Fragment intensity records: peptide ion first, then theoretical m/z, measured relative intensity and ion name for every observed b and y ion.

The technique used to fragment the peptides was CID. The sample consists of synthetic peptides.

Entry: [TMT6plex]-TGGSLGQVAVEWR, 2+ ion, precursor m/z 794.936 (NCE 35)
331.2179: 0.09 b1
361.1983: 0.79 y2
388.2393: 0.05 b2
445.2608: 0.08 b3
472.7511: 0.03 y8 2+
490.2408: 0.08 y3
532.2928: 0.23 b4
572.8091: 0.02 y10 2+
589.3093: 0.06 y4
645.3769: 0.22 b5
660.3464: 0.19 y5
702.3984: 0.13 b6
759.4148: 0.12 y6
830.4570: 0.46 b7
887.4734: 0.06 y7
929.5254: 0.38 b8
944.4948: 0.37 y8
1000.5625: 0.46 b9
1057.5789: 0.15 y9
1099.6309: 0.41 b10
1144.6110: 0.08 y10
1201.6324: 0.13 y11
1228.6735: 1.00 b11
1258.6538: 0.34 y12
1414.7528: 0.11 b12

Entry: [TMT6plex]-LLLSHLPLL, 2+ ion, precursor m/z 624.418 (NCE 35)
245.1860: 0.04 y2
342.2387: 0.49 y3
396.7525: 0.02 y7 2+
397.2603: 0.20 b5 2+
453.8023: 0.30 b6 2+
455.3228: 0.08 y4
456.3383: 0.02 b2
502.3287: 0.15 b7 2+
558.8707: 0.47 b8 2+
569.4224: 0.04 b3
592.3817: 0.01 y5
656.4544: 0.08 b4
792.4978: 0.02 y7
793.5134: 0.30 b5
905.5818: 0.09 y8
906.5974: 1.00 b6
1003.6501: 0.01 b7

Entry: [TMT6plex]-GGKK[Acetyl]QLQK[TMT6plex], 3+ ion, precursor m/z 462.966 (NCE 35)
188.6415: 0.03 y1 2+
252.6708: 0.04 y2 2+
309.2128: 0.10 y3 2+
321.7104: 0.25 b4 2+
344.2131: 0.01 b2
373.2421: 0.05 y4 2+
376.2757: 0.96 y1
385.7397: 0.68 b5 2+
442.2818: 1.00 b6 2+
458.2949: 0.02 y5 2+
472.3081: 0.18 b3
504.3343: 1.00 y2
506.3111: 0.26 b7 2+
522.3423: 0.01 y6 2+
550.8531: 0.02 y7 2+
617.4184: 0.77 y3
642.4136: 0.18 b4
745.4769: 0.09 y4
770.4722: 0.08 b5
883.5563: 0.02 b6

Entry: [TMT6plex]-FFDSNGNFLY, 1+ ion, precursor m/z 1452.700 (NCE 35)
524.3070: 0.06 b2
639.3340: 0.55 b3
726.3660: 0.07 b4
840.4089: 0.16 b5
897.4304: 0.09 b6
1011.4733: 0.41 b7
1076.4684: 0.02 y9
1158.5417: 0.79 b8
1271.6259: 1.00 b9

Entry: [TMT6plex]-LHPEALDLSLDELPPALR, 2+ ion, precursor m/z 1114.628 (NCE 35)
343.2543: 0.14 b1
456.2929: 0.13 y4
480.3132: 0.54 b2
553.3456: 0.37 y5
577.3660: 0.23 b3
666.4297: 0.36 y6
706.4086: 0.25 b4
777.4457: 0.40 b5
795.4723: 1.00 y7
886.9852: 0.11 b14 2+
890.5297: 0.29 b6
910.4993: 0.03 y8
935.5116: 0.11 b15 2+
943.5045: 0.07 y17 2+
1005.5566: 0.76 b7
1023.5833: 0.08 y9
1118.6407: 0.07 b8
1205.6727: 0.10 b9
1223.6995: 0.78 y11
1338.7263: 0.14 y12
1433.7838: 0.68 b11
1451.8104: 0.07 y13
1522.8475: 0.20 y14
1562.8263: 0.19 b12
1675.9104: 0.26 b13
1748.9429: 0.56 y16
1772.9631: 0.09 b14
1886.0018: 0.07 y17

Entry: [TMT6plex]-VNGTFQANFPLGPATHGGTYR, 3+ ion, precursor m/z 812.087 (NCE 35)
329.2386: 0.04 b1
338.1823: 0.02 y2
345.6695: 0.01 y6 2+
396.1934: 0.04 y7 2+
431.7119: 0.02 y8 2+
439.2299: 0.06 y3
443.2816: 0.04 b2
480.2383: 0.16 y9 2+
496.2514: 0.05 y4
500.3030: 0.04 b3
508.7491: 0.47 y10 2+
553.2729: 0.22 y5
565.2911: 0.04 y11 2+
601.3507: 0.23 b4
613.8174: 1.00 y12 2+
687.3517: 0.25 y13 2+
690.3318: 0.19 y6
744.3731: 0.11 y14 2+
748.4191: 0.21 b5
779.8917: 0.17 y15 2+
791.3795: 0.26 y7
843.9210: 0.01 y16 2+
862.4166: 0.05 y8
876.4777: 0.23 b6
917.4552: 0.02 y17 2+
941.4941: 0.06 b16 2+
947.5148: 0.15 b7
959.4694: 0.46 y9
970.0048: 0.04 b17 2+
998.5156: 0.04 b18 2+
1016.4908: 0.38 y10
1049.0394: 0.03 b19 2+
1053.5112: 0.09 y20 2+
1061.5577: 0.33 b8
1129.5748: 0.21 y11
1130.5710: 0.12 b20 2+
1208.6261: 0.56 b9
1226.6277: 0.74 y12
1373.6960: 0.03 y13
1418.7629: 0.08 b11
1475.7844: 0.03 b12
1487.7390: 0.01 y14
1643.8743: 0.01 b14

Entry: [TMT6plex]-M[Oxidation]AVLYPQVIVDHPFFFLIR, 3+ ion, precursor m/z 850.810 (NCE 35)
377.2056: 0.04 b1
538.8057: 0.17 y8 2+
547.3112: 0.04 b3
548.3555: 0.09 y4
596.3191: 0.09 y9 2+
660.3952: 0.22 b4
695.4239: 0.13 y5
702.3953: 0.22 y11 2+
751.9296: 0.13 y12 2+
806.4420: 0.39 b12 2+
815.9589: 0.17 y13 2+
823.4586: 1.00 b5
864.4852: 0.22 y14 2+
928.5026: 0.04 b14 2+
939.5451: 0.70 y7
946.0169: 0.13 y15 2+
1002.0367: 0.04 b15 2+
1002.5589: 0.13 y16 2+
1048.5698: 0.09 b7
1052.0931: 0.04 y17 2+
1075.5709: 0.09 b16 2+
1076.6040: 0.35 y8
1087.6117: 0.13 y18 2+
1132.1130: 0.09 b17 2+
1147.6383: 0.09 b8
1188.6550: 0.09 b18 2+
1191.6310: 0.22 y9
1290.6993: 0.17 y10
1359.7908: 0.09 b10
1403.7834: 0.09 y11
1474.8177: 0.13 b11
1502.8518: 0.04 y12

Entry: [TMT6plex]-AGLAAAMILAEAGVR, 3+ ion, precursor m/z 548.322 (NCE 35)
175.1190: 0.21 y1
274.1874: 0.29 y2
331.2088: 0.83 y3
358.2288: 0.08 b2
402.2459: 0.46 y4
414.7505: 0.25 y8 2+
471.3128: 0.21 b3
480.2708: 0.50 y9 2+
515.7893: 0.29 y10 2+
531.2885: 0.92 y5
602.3256: 1.00 y6
613.3871: 0.12 b5
643.3685: 0.08 y13 2+
684.4242: 0.29 b6
715.4097: 0.58 y7
815.4647: 0.46 b7
828.4938: 0.12 y8
928.5488: 0.25 b8
1041.6328: 0.04 b9

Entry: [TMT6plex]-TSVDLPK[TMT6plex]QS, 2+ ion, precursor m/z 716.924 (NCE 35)
331.2179: 0.06 b1
418.2499: 0.07 b2
517.3184: 0.08 b3
591.3663: 0.04 y3
600.3737: 0.14 b7 2+
632.3453: 1.00 b4
664.4030: 0.42 b8 2+
688.4191: 0.40 y4
745.4293: 0.21 b5
801.5032: 0.81 y5
842.4821: 0.01 b6
916.5301: 0.15 y6
1015.5985: 0.06 y7
1102.6306: 0.11 y8

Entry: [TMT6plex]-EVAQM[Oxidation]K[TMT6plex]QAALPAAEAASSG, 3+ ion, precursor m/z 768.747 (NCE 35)
250.1034: 0.02 y3
359.2128: 0.04 b1
392.1776: 0.02 y5
458.2812: 0.04 b2
521.2202: 0.04 y6
529.3184: 0.02 b3
581.3387: 0.12 b6 2+
592.2573: 0.06 y7
645.3680: 0.25 b7 2+
657.3769: 0.06 b4
680.8866: 0.29 b8 2+
716.4052: 0.90 b9 2+
750.9146: 0.58 y14 2+
760.3472: 0.40 y9
772.9471: 1.00 b10 2+
821.4736: 0.02 b11 2+
824.4323: 0.02 y15 2+
856.9921: 0.17 b12 2+
873.4312: 0.12 y10
888.4616: 0.04 y16 2+
892.5107: 0.23 b13 2+
923.9802: 0.04 y17 2+
944.4683: 0.06 y11
957.0320: 0.38 b14 2+
992.5505: 0.29 b15 2+
1015.5055: 0.04 y12
1028.0691: 0.50 b16 2+
1289.7288: 0.04 b7

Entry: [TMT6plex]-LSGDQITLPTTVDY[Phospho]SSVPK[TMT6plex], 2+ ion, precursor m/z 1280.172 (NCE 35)
376.2757: 0.03 y1
430.2863: 0.02 b2
473.3285: 0.84 y2
487.3078: 0.02 b3
572.3969: 0.03 y3
602.3347: 0.36 b4
652.8205: 0.01 y9 2+
659.4290: 0.05 y4
703.3443: 0.01 y10 2+
730.3933: 0.18 b5
746.4610: 0.05 y5
843.4774: 0.29 b6
915.4786: 0.02 y14 2+
944.5250: 0.39 b7
989.4906: 0.24 y6
1037.0214: 0.01 y16 2+
1057.6091: 1.00 b8
1104.5176: 0.14 y7
1109.0481: 0.04 y18 2+
1154.6619: 0.04 b9
1203.5859: 0.14 y8
1255.7096: 0.17 b10
1304.6337: 0.06 y9
1356.7572: 0.05 b11
1405.6814: 0.09 y10
1455.8257: 0.07 b12
1502.7341: 0.92 y11
1570.8525: 0.17 b13
1615.8181: 0.12 y12
1716.8658: 0.14 y13
1813.8822: 0.02 b14
1829.9500: 0.03 y14
1900.9143: 0.01 b15
1958.0085: 0.01 y15

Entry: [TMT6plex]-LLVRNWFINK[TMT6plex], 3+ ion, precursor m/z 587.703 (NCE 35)
188.6415: 0.05 y1 2+
343.2543: 0.20 b1
356.2576: 0.36 b4 2+
375.7392: 0.02 y4 2+
376.2757: 0.34 y1
413.2790: 0.25 b5 2+
456.3383: 0.23 b2
490.3187: 1.00 y2
506.3187: 0.18 b6 2+
555.4067: 0.25 b3
579.8529: 0.23 b7 2+
603.4027: 0.86 y3
636.3950: 0.30 b8 2+
653.3851: 0.23 y8 2+
693.4164: 0.39 b9 2+
709.9271: 0.43 y9 2+
711.5079: 0.05 b4
750.4711: 0.36 y4
936.5505: 0.16 y5
1011.6301: 0.02 b6
1050.5934: 0.14 y6
1158.6985: 0.05 b7
1271.7826: 0.05 b8